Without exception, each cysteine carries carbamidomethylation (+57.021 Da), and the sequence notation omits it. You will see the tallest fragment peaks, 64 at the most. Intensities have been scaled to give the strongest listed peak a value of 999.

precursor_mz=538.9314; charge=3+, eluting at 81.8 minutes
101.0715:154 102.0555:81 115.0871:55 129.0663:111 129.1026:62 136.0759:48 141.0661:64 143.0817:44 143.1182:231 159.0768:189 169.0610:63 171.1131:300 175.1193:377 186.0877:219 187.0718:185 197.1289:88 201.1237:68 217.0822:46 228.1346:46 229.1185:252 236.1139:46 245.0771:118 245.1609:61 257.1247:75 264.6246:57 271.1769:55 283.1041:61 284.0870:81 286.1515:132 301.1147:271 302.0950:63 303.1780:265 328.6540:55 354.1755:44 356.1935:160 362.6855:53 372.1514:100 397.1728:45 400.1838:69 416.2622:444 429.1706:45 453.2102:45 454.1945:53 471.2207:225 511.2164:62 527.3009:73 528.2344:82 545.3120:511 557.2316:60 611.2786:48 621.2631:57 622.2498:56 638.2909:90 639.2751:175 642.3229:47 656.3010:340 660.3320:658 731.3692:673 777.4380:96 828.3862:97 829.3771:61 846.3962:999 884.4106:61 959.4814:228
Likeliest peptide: VAGQDGQIDADELQR - 99%
Mods: none
Elemental formula: C65H107N21O27
Theoretical neutral mass: 1613.7645 Da
Protein: Sorcin (SRI, P30626)
Organism: Homo sapiens
Observed mass: 1613.772 Da
Identified fragments:
101.0715 154 imm. Q
102.0555 81 imm. E
115.0871 55 ?
129.0663 111 int AG
129.1026 62 ?
136.0759 48 ?
141.0661 64 ?
143.0817 44 ?
143.1182 231 a2+
159.0768 189 int DA-CO
169.0610 63 ?
171.1131 300 b2+
175.1193 377 y1+
186.0877 219 int GQ
187.0718 185 int DA
197.1289 88 ?
201.1237 68 int ID-CO
217.0822 46 int DE-CO
228.1346 46 b3+
229.1185 252 int ID
236.1139 46 ?
245.0771 118 int DE
245.1609 61 ?
257.1247 75 int AGQ
264.6246 57 ?
271.1769 55 ?
283.1041 61 ?
284.0870 81 ?
286.1515 132 y2-NH3+
301.1147 271 int GQD
302.0950 63 ?
303.1780 265 y2+
328.6540 55 ?
354.1755 44 ?
356.1935 160 b4+
362.6855 53 ?
372.1514 100 int AGQD
397.1728 45 ?
400.1838 69 ?
416.2622 444 y3+
429.1706 45 int QDGQ
453.2102 45 b5-H2O+
454.1945 53 b5-NH3+
471.2207 225 b5+
511.2164 62 b6-NH3+
527.3009 73 ?
528.2344 82 ?
545.3120 511 ?
557.2316 60 ?
611.2786 48 ?
621.2631 57 ?
622.2498 56 ?
638.2909 90 b7-H2O+
639.2751 175 b7-NH3+
642.3229 47 y5-H2O+
656.3010 340 b7+
660.3320 658 y5+
731.3692 673 y6+
777.4380 96 ?
828.3862 97 y7-H2O+
829.3771 61 y7-NH3+
846.3962 999 y7+
884.4106 61 b9+
959.4814 228 y8+

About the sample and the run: Taxonomy: Homo sapiens. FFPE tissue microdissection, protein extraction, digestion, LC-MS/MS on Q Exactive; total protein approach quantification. These are HCD spectra.